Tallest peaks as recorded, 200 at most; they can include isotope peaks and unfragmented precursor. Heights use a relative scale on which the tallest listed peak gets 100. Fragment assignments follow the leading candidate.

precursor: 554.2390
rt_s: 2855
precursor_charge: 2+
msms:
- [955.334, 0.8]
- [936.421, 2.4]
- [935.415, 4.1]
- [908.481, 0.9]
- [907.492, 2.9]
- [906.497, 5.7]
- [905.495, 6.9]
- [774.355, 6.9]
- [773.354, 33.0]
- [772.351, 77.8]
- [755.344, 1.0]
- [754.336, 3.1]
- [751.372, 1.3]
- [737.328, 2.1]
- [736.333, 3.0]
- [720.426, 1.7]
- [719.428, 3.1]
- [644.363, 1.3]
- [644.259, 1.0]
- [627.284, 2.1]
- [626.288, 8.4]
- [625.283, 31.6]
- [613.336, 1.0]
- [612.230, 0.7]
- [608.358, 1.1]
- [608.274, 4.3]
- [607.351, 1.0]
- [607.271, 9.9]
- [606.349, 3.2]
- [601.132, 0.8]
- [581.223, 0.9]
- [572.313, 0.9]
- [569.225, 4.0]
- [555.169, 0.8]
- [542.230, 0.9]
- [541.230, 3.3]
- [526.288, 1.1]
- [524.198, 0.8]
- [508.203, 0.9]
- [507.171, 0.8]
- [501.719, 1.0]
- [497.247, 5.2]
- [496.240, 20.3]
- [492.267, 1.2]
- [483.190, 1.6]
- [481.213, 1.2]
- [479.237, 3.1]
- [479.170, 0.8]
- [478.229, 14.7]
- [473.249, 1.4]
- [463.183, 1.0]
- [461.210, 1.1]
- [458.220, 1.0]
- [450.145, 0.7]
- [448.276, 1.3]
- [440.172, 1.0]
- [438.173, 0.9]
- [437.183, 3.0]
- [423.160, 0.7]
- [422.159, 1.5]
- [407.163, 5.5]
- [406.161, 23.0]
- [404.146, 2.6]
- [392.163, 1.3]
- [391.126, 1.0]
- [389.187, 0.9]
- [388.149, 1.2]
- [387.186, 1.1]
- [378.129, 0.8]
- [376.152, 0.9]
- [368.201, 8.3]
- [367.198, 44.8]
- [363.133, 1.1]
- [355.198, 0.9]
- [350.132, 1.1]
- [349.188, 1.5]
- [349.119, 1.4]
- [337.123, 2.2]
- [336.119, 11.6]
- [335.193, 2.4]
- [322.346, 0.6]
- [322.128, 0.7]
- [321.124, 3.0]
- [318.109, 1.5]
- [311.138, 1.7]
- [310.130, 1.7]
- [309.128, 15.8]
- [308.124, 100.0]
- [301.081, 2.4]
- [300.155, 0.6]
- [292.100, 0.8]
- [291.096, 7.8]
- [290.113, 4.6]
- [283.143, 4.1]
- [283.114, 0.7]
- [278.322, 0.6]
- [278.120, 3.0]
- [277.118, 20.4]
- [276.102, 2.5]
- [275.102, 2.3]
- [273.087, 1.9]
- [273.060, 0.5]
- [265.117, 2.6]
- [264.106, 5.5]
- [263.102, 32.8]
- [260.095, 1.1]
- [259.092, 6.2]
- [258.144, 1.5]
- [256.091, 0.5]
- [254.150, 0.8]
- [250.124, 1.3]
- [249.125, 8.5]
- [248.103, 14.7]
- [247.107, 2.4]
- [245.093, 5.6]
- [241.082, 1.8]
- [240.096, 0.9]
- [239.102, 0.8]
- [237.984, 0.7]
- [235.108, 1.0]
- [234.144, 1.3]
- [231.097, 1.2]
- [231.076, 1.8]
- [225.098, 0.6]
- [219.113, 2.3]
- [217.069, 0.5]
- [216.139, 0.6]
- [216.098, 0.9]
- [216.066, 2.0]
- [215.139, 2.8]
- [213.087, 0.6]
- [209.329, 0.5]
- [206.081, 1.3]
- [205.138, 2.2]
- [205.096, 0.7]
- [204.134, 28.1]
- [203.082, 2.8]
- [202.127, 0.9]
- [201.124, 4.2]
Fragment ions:
y2	204.134
y3	367.198
y4	496.240
y5	625.283
y6	772.351
y7	935.415
b2	336.119
b3	483.190
b4	612.230
y3-H2O	349.188
y4-H2O	478.229
y5-H2O	607.271
y6-H2O	754.336
b2-H2O	318.109
a2	308.124
internal EE-CO	231.097
internal EE-H2O	241.082
internal FE-CO	249.125
internal EE	259.092
internal FE	277.118
internal YF-CO	283.143
internal YF	311.138
internal EYG	350.132
internal FEE-H2O	388.149
internal EEY-H2O	404.146
internal FEE	406.161
internal EEY	422.159
internal YFEE	569.225
y2 M+1	205.138
internal EE M+1	260.095
internal FE M+1	278.120
a2 M+1	309.128
a2 M+2	310.130
b2 M+1	337.123
y3 M+1	368.201
internal FEE M+1	407.163
internal EEY M+1	423.160
y4-H2O M+1	479.237
y4 M+1	497.247
y5-H2O M+1	608.274
y5 M+1	626.288
y6-H2O M+1	755.344
y6 M+1	773.354
y6 M+2	774.355
y7 M+1	936.421
Hits:
- [+57.0215]-DYFEEYGK [80%]
- D[+57.0215]YFEEYGK [10%]
The peaks do not settle the modification site.
Protein: Heterogeneous nuclear ribonucleoproteins A2/B1 (HNRNPA2B1, P22626)
Residues: 130-137
Organism: Homo sapiens
Neutral mass: 1106.463 Da

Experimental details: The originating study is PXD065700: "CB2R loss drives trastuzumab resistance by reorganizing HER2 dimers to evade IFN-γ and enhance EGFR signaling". The material is from Homo sapiens. The sample: strain: HEK293T; material: cells; genotype: HER2 overexpression. Digested with trypsin. MS instrument: Q Exactive | fragmentation: HCD.